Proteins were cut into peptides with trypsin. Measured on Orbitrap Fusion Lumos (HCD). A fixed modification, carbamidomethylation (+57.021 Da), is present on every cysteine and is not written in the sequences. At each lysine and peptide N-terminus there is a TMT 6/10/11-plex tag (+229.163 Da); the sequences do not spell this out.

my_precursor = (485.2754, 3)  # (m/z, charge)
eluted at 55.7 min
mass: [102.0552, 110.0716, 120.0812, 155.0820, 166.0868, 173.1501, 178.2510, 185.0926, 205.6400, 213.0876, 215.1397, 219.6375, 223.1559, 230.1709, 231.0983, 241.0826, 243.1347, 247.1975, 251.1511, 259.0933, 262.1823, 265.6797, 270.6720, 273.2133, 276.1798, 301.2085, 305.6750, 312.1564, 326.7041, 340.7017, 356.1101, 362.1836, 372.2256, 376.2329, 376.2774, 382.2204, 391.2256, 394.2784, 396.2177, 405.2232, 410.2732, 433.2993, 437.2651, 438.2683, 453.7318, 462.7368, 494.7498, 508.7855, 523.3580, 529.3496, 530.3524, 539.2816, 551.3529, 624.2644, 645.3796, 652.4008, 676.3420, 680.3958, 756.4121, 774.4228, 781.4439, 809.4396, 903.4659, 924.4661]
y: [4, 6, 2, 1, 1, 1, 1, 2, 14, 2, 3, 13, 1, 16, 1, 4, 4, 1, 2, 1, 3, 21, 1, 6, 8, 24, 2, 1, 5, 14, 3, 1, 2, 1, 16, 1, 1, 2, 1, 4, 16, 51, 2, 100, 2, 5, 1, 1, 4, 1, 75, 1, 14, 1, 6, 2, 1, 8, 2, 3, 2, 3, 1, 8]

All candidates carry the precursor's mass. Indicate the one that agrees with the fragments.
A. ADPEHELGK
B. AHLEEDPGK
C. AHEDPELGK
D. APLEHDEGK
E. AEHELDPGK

B = AHLEEDPGK.

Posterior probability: 99%
Fragment annotation:
m/z 102.0552: imm(E)
m/z 110.0716: imm(H)
m/z 155.0820: PG internal
m/z 185.0926: DP-CO internal
m/z 213.0876: DP internal
m/z 215.1397: LE-CO internal
m/z 219.6375: b2(2+)
m/z 223.1559: HL-CO internal
m/z 230.1709: whole tag
m/z 231.0983: EE-CO internal
m/z 241.0826: EE-H2O internal
m/z 243.1347: LE internal
m/z 251.1511: HL internal
m/z 259.0933: EE internal
m/z 265.6797: y3(2+)
m/z 273.2133: a1
m/z 276.1798: b3(2+)
m/z 301.2085: b1
m/z 340.7017: b4(2+)
m/z 376.2774: y1
m/z 396.2177: b5-H2O(2+)
m/z 405.2232: b5(2+)
m/z 410.2732: a2
m/z 433.2993: y2
m/z 438.2683: b2
m/z 453.7318: b6-H2O(2+)
m/z 462.7368: b6(2+)
m/z 523.3580: a3
m/z 530.3524: y3
m/z 551.3529: b3
m/z 645.3796: y4
m/z 652.4008: a4
m/z 680.3958: b4
m/z 756.4121: y5-H2O
m/z 774.4228: y5
m/z 781.4439: a5
m/z 809.4396: b5
m/z 903.4659: y6
m/z 924.4661: b6